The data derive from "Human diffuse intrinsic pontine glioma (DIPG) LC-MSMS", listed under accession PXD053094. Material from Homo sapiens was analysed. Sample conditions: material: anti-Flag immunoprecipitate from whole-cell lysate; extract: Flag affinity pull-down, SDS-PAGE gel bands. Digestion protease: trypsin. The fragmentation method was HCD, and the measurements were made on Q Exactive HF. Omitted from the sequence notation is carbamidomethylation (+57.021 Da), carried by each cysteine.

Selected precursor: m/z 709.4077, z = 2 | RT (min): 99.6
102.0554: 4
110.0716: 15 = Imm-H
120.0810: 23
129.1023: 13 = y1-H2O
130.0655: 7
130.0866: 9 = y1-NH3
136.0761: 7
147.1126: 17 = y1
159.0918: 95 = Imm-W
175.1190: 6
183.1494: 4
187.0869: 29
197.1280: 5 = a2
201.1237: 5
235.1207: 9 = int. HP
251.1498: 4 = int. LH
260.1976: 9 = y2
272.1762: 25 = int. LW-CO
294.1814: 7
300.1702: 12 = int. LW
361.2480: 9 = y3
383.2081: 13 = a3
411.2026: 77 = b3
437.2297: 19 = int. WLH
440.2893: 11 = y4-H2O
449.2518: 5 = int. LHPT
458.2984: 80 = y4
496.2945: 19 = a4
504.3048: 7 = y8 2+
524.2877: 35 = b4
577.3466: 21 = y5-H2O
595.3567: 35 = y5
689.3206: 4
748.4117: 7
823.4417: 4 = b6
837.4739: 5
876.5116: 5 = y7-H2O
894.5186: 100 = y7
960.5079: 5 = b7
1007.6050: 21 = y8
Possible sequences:
1. [-17.0265]-QLWIWLHPTLK (high, 99%)
Mods: cyclisation to pyroglutamate on the N-terminus
Formula: C72H104N16O14
Precursor error: +6.4 ppm
From protein: Ribonucleases P/MRP protein subunit POP1 (POP1, Q99575)
Position in protein: 326-336
Observed mass: 1416.801 Da